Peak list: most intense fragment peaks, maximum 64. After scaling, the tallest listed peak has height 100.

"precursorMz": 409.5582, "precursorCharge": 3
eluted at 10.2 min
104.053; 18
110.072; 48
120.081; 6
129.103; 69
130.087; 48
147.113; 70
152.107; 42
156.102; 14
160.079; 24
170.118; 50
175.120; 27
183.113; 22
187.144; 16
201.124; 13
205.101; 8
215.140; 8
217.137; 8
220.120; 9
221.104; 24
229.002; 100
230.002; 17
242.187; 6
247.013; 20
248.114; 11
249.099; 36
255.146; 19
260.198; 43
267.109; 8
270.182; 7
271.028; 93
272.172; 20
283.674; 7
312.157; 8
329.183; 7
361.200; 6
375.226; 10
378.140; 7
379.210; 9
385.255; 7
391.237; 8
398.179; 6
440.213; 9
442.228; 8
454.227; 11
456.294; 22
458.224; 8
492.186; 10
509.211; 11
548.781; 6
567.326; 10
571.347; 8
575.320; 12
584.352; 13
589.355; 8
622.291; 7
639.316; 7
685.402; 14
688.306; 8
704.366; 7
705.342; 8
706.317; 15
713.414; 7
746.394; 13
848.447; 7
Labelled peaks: y(1) +K 147.113, y(2) +L 260.198, y(3) +M 391.237, y(6) +ENK(+86.04) 848.447, b(3) +LQH 379.210, b(5) +EN 622.291, y(1)-H2O 129.103, y(1)-NH3 130.087, y(2)-H2O 242.187, y(8)-NH3++ 548.781, b(3)-H2O 361.200, internal ENK(+86.04)-H2O 440.213, internal ENK(+86.04) 458.224, internal QHEN 509.211, imm(M) 104.053, imm(H) 110.072
Putative peptide: LQHENK(+86.04)MLK (prob. 90%)
Modifications: hydroxyisobutyrylation on K6
Calculated monoisotopic mass: 1225.6489 Da
Intensity explained: 31%
Source protein: Protein Hook homolog 3 (Hook3, Q8BUK6)
Position in protein: 470-478
Order not fixed by the main ion series: L1-H3, E4-N5

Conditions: The sample derives from Mus musculus. Enzymatic digestion was performed using trypsin. Instrument: Q Exactive Plus (fragmentation by HCD).